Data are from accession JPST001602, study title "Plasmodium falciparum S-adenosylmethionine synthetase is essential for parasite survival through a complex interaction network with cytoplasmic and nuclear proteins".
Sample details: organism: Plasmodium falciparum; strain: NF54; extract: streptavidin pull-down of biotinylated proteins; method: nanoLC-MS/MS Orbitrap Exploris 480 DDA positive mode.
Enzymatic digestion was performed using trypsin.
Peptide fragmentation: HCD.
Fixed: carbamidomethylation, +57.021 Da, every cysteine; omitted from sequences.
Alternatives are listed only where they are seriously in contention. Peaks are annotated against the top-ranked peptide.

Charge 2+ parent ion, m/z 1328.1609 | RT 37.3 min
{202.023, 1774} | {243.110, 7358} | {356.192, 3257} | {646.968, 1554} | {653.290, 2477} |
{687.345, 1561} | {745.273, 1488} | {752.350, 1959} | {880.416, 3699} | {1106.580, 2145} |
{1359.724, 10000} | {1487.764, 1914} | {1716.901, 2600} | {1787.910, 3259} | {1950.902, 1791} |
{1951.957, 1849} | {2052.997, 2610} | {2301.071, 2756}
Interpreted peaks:
y5+ 653.290
y6+ 752.350
y7+ 880.416
y9+ 1106.580
y12+ 1359.724
y13+ 1487.764
y16+ 1787.910
b2+ 243.110
b3+ 356.192
b6-H2O+ 687.345
Putative peptide: NQIFTTYADNQPGVLIQVYEGER
Estimated probability: 90%
Alternative assignments: none in contention
Modifications: none
Elemental formula: C118H179N31O39
Calculated monoisotopic mass: 2654.2976 Da
Precursor error: +3.6 ppm
Intensity explained: 70%
Cleavages seen: 9 of 22